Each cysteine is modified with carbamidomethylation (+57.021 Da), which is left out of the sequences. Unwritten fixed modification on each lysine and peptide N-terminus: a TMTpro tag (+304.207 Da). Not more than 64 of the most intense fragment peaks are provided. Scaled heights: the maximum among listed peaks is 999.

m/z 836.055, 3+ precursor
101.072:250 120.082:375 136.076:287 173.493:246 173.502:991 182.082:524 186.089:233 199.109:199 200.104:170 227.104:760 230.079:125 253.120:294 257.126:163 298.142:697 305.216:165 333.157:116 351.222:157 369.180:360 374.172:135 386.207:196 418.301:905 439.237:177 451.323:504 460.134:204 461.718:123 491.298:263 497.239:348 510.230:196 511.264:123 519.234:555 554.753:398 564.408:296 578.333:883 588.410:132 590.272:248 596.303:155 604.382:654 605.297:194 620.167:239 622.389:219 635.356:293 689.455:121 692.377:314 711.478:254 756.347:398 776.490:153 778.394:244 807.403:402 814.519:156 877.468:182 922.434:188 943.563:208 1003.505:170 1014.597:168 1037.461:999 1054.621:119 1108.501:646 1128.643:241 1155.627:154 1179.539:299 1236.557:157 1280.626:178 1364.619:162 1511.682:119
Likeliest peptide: LCGGDDDAAGQFFPEAAQVAY
Chance of being right: 99%
Molecular formula: C104[13C]7H161N25[15N]2O37S
Theoretical neutral mass: 2505.1443 Da
Explained intensity: 49%
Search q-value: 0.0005
Residues the ladder does not order: F13-V19
Assignments:
y1 +Y	182.082
y2 +A	253.120
b1 +L	418.301
b2 +C	578.333
b3 +G	635.356
b4 +G	692.377
b5 +D	807.403
b6 +D	922.434
b7 +D	1037.461
b8 +A	1108.501
b9 +A	1179.539
b10 +G	1236.557
b11 +Q	1364.619
b12 +F	1511.682
y6-NH3	605.297
internal AAG	200.104
internal GGD	230.079
internal AGQ	257.126
internal PEA	298.142
internal GQF	333.157
internal PEAA	369.180
internal FPE	374.172
internal PEAAQ	497.239
Imm-Q	101.072
Imm-F	120.082
Imm-Y	136.076
whole tag	305.216

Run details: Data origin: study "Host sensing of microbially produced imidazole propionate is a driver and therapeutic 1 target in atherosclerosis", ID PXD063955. Source species: Mus musculus. Proteolysis: trypsin. Spectra were recorded on Orbitrap Fusion using HCD fragmentation.